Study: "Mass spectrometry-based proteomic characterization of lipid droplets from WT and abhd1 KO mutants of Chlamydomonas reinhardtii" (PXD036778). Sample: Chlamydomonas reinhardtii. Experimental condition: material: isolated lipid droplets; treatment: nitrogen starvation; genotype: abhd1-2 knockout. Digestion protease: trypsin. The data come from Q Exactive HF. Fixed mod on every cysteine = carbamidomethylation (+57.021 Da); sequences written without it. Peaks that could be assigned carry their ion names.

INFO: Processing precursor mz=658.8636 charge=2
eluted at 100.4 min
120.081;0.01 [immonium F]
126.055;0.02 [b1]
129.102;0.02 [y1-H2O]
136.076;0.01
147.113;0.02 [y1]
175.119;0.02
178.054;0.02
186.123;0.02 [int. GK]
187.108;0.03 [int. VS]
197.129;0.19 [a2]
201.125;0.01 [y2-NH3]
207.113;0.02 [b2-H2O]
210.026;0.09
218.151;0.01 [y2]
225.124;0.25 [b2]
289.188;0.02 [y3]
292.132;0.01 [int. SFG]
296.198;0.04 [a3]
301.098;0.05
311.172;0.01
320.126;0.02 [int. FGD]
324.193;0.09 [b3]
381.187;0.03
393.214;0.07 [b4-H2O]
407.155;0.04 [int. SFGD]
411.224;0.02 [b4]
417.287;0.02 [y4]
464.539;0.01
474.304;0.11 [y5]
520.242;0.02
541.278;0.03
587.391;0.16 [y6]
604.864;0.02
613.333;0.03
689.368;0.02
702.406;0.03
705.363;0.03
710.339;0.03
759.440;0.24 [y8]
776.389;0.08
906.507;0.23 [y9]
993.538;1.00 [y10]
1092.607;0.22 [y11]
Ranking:
1. [+27.9949]-PVVSFGDIGKAAK (85%)
Formula: C60H97N15O18 | Theoretical neutral mass: 1315.7136 Da | Precursor error: -0.7 ppm | Bonds covered: 11 of 12 | Protein match: Uncharacterized protein (CHLRE_05g241950v5, A8I528) | Observed mass: 1315.713 Da | Order taken from the database: G6-D7